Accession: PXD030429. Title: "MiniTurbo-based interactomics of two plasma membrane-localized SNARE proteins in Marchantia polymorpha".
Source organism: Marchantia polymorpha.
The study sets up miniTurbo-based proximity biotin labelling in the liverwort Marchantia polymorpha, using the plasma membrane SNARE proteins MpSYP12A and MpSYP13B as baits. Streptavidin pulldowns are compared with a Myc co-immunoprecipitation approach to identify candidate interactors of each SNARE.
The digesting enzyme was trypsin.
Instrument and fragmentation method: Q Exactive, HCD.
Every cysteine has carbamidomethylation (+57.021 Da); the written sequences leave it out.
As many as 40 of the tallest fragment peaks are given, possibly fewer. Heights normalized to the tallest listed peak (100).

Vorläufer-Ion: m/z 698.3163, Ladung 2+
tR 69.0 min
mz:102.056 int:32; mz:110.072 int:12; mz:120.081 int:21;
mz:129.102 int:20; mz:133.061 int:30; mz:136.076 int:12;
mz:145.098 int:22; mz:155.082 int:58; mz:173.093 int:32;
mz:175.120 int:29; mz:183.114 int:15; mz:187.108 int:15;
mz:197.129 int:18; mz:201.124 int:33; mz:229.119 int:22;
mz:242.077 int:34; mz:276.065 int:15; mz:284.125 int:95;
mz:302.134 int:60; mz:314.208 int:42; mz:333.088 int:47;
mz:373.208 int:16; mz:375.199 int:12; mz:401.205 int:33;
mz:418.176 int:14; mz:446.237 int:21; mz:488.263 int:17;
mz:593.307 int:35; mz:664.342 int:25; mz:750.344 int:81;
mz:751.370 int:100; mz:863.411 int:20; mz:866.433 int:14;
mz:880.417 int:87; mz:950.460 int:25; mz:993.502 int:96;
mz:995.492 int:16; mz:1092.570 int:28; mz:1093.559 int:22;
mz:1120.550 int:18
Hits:
1) DCGLSLPGPHVDE, 80%
Precursor neutral mass: 1394.618 Da
Fragment ions:
ion	m/z
y7	750.34
y9	950.46
b2	276.07
b3	333.09
immonium E	102.06
immonium H	110.07